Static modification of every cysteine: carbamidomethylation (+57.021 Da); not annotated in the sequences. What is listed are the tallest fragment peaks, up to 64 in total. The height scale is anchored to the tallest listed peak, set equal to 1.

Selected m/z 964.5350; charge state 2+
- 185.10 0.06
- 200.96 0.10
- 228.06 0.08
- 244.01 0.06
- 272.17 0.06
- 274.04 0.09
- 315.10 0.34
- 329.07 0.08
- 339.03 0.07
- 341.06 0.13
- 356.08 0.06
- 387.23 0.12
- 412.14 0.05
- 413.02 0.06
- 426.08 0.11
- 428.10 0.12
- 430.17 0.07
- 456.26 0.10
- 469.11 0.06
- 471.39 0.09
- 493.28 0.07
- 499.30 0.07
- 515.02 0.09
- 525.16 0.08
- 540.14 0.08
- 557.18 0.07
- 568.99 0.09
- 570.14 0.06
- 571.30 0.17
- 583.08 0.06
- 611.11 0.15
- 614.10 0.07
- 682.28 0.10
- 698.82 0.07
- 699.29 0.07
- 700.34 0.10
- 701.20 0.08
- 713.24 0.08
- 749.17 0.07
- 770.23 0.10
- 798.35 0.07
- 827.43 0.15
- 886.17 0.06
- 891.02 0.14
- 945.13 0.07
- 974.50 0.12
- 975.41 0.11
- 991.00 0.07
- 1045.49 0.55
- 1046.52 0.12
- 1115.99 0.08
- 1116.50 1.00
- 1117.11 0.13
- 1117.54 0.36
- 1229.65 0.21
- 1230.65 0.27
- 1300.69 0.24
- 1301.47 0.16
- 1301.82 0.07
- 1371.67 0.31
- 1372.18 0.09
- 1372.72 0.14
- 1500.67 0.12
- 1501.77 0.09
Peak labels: 274.04 y2+ +VR | 387.23 y3+ +L | 571.30 y5+ +AL | 827.43 y7+ +QQ | 974.50 y8+ +F | 1045.49 y9+ +A | 1116.50 y10+ +A | 1229.65 y11+ +I | 1300.69 y12+ +A | 1371.67 y13+ +A | 1500.67 y14+ +E | 200.96 b2+ +AE | 315.10 b3+ +N | 428.10 b4+ +I | 557.18 b5+ +E | 798.35 y15-H2O++ | 540.14 b5-NH3+ | 611.11 b6-NH3+ | 682.28 b7-NH3+ or y6-NH3+ | 1046.52 y9+ iso1 | 1501.77 y14+ iso1
Top candidate: AENIEAAIAAFQQALLVR
Probability: 99%
Mass error: +1.4 ppm
Share of listed intensity explained: 52%
Backbone bonds with an ion: 13 of 17

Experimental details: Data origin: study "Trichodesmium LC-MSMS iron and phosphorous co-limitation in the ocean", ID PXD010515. The sample under study is from Trichodesmium erythraeum IMS101. The proteins underwent trypsin digestion. Measured on Orbitrap Fusion. MS2 resolution: low (0.5 m/z tolerance).